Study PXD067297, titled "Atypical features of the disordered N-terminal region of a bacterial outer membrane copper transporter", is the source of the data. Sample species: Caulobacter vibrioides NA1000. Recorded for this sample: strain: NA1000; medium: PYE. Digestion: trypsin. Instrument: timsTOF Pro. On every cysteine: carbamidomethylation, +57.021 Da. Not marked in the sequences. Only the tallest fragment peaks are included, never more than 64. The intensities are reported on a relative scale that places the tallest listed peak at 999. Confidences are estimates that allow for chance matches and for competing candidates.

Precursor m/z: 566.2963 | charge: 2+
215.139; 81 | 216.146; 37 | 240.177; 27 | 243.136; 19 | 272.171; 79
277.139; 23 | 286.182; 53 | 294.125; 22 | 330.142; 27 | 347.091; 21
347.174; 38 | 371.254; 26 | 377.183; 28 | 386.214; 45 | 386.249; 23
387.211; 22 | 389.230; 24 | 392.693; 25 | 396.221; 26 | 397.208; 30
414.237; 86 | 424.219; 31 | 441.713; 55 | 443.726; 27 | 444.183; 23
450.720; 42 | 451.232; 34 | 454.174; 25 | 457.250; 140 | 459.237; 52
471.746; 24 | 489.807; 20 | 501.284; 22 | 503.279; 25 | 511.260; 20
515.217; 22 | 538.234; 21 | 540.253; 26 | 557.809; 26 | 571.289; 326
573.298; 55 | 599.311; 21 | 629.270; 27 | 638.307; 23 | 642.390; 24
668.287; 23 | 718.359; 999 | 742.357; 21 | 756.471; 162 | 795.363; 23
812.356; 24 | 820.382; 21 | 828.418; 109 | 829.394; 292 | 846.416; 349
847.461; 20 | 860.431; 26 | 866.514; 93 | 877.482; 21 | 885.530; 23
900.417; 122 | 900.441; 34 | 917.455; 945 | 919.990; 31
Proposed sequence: TLAQFNANPR - 99%
Calculated mass: 1130.5833 Da
Precursor error: -4.6 ppm
Intensity explained: 69%
Backbone bonds with an ion: 7 of 9
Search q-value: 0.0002
Source protein: TonB dependent receptor (CCNA_03615, A0A0H3CDK2)
Location: 265-274
Species: Caulobacter vibrioides
Assigned peaks: 215.139 [b_2+], 272.171 [y_2+], 347.174 [int AQF], 386.214 [y_3+], 396.221 [b_4-H2O+], 397.208 [b_4-NH3+], 414.237 [b_4+], 450.720 [y_8-NH3++], 457.250 [y_4+], 459.237 [y_8++], 571.289 [y_5+], 718.359 [y_6+], 829.394 [y_7-NH3+], 846.416 [y_7+], 860.431 [b_8+], 900.441 [y_8-NH3+], 917.455 [y_8+]